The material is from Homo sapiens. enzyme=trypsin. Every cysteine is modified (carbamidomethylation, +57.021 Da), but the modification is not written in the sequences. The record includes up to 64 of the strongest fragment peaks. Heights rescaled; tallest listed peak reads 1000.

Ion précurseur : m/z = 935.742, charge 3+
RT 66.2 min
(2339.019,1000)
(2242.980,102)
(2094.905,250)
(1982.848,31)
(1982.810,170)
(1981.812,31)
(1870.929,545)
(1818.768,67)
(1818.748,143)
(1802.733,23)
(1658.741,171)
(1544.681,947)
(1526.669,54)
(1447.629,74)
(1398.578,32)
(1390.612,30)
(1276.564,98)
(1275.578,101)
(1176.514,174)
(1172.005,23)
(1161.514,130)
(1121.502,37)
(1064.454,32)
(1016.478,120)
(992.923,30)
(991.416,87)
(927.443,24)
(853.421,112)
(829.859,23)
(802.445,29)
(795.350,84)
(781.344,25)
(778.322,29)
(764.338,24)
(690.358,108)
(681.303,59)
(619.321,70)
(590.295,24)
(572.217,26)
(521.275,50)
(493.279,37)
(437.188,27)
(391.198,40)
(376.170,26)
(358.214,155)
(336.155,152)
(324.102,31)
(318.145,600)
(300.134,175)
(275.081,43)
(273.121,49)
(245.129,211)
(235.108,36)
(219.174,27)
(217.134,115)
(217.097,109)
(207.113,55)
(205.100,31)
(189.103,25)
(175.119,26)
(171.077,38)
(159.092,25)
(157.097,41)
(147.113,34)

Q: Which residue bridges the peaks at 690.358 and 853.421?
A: The gap is 163.063, which matches tyrosine (Y), residue mass 163.063.

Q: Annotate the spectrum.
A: {"147.113": "y1", "207.113": "a2", "217.097": "b2-18", "217.134": "PF-28 internal", "235.108": "b2", "245.129": "PF internal", "275.081": "CN internal", "318.145": "b3-18", "324.102": "YC internal", "336.155": "b3", "358.214": "PFL internal", "376.170": "MPF internal", "437.188": "LYC internal", "521.275": "PFLY internal", "619.321": "y5", "690.358": "y6", "764.338": "y13-17^2", "795.350": "PFLYCN internal", "829.859": "y14^2", "853.421": "y7", "991.416": "y16^2", "1016.478": "y8", "1121.502": "y18^2", "1161.514": "y19-17^2", "1176.514": "y9", "1275.578": "y10", "1390.612": "y11", "1398.578": "b12-17", "1447.629": "y12", "1526.669": "y13-18", "1544.681": "y13", "1658.741": "y14", "1818.748": "y15", "1981.812": "y16", "2094.905": "y17", "2339.019": "y19"}

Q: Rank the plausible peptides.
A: FSTMPFLYCNPGDVCYYASRNDK
Reliability: 99%

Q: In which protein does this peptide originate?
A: Collagen alpha-2(IV) chain (COL4A2, P08572), residues 1541 to 1563.

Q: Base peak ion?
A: It is y19 at m/z 2339.019: the last 19 residues (PFLYCNPGDVCYYASRNDK), charge 1+.

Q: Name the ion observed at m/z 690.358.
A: The identity of the m/z 690.358 peak is y6: the last 6 residues (ASRNDK), charge 1+.